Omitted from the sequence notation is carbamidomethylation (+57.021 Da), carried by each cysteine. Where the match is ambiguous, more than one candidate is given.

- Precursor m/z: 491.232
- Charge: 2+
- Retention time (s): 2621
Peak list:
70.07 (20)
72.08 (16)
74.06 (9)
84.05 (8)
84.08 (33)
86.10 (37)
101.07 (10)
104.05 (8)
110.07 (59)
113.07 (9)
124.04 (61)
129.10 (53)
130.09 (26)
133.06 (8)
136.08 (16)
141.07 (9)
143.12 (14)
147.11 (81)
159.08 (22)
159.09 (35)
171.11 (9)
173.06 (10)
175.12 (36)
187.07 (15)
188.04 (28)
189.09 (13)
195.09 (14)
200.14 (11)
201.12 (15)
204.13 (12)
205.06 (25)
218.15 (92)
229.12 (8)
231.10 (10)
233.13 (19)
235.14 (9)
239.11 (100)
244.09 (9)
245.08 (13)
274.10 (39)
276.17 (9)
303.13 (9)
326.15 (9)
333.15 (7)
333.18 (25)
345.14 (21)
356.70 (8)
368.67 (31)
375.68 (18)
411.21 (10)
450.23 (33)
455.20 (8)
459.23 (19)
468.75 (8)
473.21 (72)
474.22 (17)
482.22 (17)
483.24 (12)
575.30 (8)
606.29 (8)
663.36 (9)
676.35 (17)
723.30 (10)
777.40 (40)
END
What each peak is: {"147.11": "y1 +K", "575.30": "y5", "676.35": "y6 +T", "777.40": "y7 +T", "205.06": "b2 +GM[Oxidation]", "129.10": "y1-H2O", "130.09": "y1-NH3", "141.07": "b2-CH4SO", "459.23": "parent-CH4SO++", "482.22": "parent-H2O++", "72.08": "Imm-V", "74.06": "Imm-T", "84.05": "Imm-E-H2O", "84.08": "Imm-K-NH3", "104.05": "Imm-M"}
ID: GM[Oxidation]TTEEAVK
Chance of being right: 0.80
Alternatives: GM[Oxidation]TTEEVAK 0.20
The peaks leave doubt about the order of one residue pair.
Observed mass: 980.449 Da

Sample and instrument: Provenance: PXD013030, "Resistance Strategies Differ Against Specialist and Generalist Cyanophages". The proteins were cleaved with trypsin. The spectra come from Q Exactive, and fragmentation was by HCD.